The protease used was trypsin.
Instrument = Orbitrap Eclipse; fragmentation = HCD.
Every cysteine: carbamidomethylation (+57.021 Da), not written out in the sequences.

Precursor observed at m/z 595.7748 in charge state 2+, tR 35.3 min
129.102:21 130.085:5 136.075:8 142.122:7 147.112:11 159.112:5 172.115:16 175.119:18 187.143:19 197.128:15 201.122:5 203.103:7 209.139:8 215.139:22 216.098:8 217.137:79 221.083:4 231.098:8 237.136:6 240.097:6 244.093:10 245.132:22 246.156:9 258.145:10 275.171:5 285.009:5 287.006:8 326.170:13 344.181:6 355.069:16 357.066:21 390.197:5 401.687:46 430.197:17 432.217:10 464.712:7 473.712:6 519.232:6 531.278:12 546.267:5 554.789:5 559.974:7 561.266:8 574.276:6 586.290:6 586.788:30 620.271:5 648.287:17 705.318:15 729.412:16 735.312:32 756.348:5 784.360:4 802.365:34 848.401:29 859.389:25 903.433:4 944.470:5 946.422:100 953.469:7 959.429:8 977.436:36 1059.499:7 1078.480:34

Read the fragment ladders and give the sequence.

The precursor ion (m/z 595.7748, charge 2+) has a neutral mass of 1189.535 Da.

The y ladder begins at 19.018 (water plus a proton) and is read from the C-terminus:
y1 175.119: +156.101 = R
y2 246.156: +71.037 = A
y ion 432.217: +186.061 = a gap that fits W, or A + D, or E + G (order open)
y ion 561.266: +129.049 = E
y ion 648.287: +87.021 = S
y ion 705.318: +57.031 = G
y ion 802.365: +97.047 = P
y ion 859.389: +57.024 = G
y ion 946.422: +87.033 = S
y ion 1059.499: +113.077 = L/I
From the last y ion to the intact peptide (MH+): 131.04 = M

Reading, N- to C-terminus: MLSGPGSE{186.061}AR (unresolved stretches are given as masses). I and L are not distinguished.

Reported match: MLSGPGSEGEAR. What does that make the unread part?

The gap of 186.061 is GE, calculated 186.064.
Total: 1189.540 Da calculated, 1189.535 Da from the precursor.

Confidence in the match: high
Peak identities:
m/z 175.12: y1
m/z 201.12: internal LS
m/z 217.14: a2
m/z 245.13: b2
m/z 246.16: y2
m/z 258.15: internal LSG
m/z 401.69: y8^2+
m/z 430.20: y9^2+
m/z 432.22: y4
m/z 464.71: y10-18^2+
m/z 473.71: y10^2+
m/z 561.27: y5
m/z 648.29: y6
m/z 705.32: y7
m/z 784.36: y8-18
m/z 802.37: y8
m/z 859.39: y9
m/z 946.42: y10
m/z 1059.50: y11
Likely co-fragmented peptide: ITELSEEDQK (2+), giving y1 147.11, b2 215.14, y2 275.17, b3 344.18, y3 390.20, y6 735.31, y7 848.40, y8 977.44